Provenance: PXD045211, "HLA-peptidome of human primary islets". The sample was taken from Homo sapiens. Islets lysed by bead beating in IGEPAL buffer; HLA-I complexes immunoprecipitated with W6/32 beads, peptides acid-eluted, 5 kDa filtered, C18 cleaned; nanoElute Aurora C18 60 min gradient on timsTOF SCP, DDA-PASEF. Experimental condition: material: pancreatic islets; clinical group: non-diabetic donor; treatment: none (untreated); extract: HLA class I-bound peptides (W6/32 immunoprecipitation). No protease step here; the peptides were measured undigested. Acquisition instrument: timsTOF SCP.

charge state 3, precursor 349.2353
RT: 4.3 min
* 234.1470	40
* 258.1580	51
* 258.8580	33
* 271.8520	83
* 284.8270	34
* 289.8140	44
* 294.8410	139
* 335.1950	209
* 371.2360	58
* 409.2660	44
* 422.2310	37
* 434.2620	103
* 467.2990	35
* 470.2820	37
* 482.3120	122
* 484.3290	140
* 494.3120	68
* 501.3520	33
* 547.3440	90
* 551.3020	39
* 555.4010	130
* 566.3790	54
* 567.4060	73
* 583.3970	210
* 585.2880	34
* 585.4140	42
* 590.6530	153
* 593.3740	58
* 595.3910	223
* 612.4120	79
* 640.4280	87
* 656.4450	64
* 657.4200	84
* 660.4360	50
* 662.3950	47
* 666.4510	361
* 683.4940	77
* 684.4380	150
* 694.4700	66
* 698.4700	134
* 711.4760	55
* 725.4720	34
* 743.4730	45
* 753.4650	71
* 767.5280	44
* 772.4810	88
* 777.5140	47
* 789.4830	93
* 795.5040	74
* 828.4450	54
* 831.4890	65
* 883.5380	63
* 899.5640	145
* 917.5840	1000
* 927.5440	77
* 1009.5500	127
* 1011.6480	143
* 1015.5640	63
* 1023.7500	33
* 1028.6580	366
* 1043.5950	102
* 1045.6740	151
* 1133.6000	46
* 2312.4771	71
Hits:
* KTRILVTSK 99%
Elemental formula: C46H88N14O13
Theoretical neutral mass: 1044.6655 Da
Precursor error: +17.7 ppm
From protein: Cystic fibrosis transmembrane conductance regulator (CFTR, P13569)
Location: 598-606
Measured neutral mass: 1044.684 Da
Residues the ladder does not order: T2-R3
Fragment assignments: 234.1470 is y2, 335.1950 is y3, 371.2360 is int(TRI), 434.2620 is y4, 482.3120 is b4-17, 484.3290 is int(TRIL), 547.3440 is y5, 595.3910 is b5-17, 612.4120 is b5, 660.4360 is y6, 683.4940 is a6, 694.4700 is b6-17, 711.4760 is b6, 795.5040 is b7-17, 899.5640 is b8, 917.5840 is y8, 1045.6740 is parent